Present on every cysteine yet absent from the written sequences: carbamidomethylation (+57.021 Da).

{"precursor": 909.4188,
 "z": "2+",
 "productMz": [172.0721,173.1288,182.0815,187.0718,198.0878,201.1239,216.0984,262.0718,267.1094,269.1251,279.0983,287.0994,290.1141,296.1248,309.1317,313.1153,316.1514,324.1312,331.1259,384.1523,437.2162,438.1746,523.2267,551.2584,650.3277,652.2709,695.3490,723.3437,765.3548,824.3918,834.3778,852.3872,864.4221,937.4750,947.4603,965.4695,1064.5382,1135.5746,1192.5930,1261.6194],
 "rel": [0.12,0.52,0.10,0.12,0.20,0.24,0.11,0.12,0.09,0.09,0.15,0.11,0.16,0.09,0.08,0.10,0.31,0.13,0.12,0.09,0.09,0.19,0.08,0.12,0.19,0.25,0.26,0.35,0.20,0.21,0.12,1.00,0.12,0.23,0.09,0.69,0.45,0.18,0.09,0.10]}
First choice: SIDVNGHEIVAGSADGNY
Probability correct: 0.99
Elemental formula: C76H116N22O30; Precursor error: +0.2 ppm; Bonds covered: 10 of 17; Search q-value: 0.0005; Protein: WD repeat domain-containing protein 83 (wdr-83, Q19986); Location: 149-166; Species: Caenorhabditis elegans; Precursor neutral mass: 1816.823 Da; Order taken from the database: S1-I2, V4-H7, S13-G16
What each peak is: 182.08: y1, 296.12: y2, 201.12: b2, 316.15: b3, 723.34: b7, 852.39: b8, 965.47: b9, 1064.54: b10, 1135.57: b11, 1192.59: b12, 279.10: y2-NH3, 834.38: b8-H2O, 947.46: b9-H2O, 1261.62: b13-H2O, 173.13: a2, 695.35: a7, 824.39: a8, 937.48: a9, 172.07: internal NG, 187.07: internal AD, 198.09: internal AGS-H2O, 216.10: internal AGS, 267.11: internal HE, 287.10: internal DGN, 309.13: internal NGH, 324.13: internal GHE, 331.13: internal GSAD, 437.22: internal GHEI, 438.17: internal NGHE

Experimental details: The sample was taken from Caenorhabditis elegans. Recorded for this sample: strain: syp-4::ha(ie29); gfp::cosa-1(meIs8); genotype: HA-tagged SYP-4, GFP-tagged COSA-1; material: meiotic nuclei from germline; time: young adult (48 hours after L1); medium: peptone-enriched nematode growth medium with E. coli OP50; treatment: bait: anti-HA antibody (SYP-4::HA); extract: anti-HA immunoprecipitation, in-gel digestion. Enzyme used for proteolysis: chymotrypsin.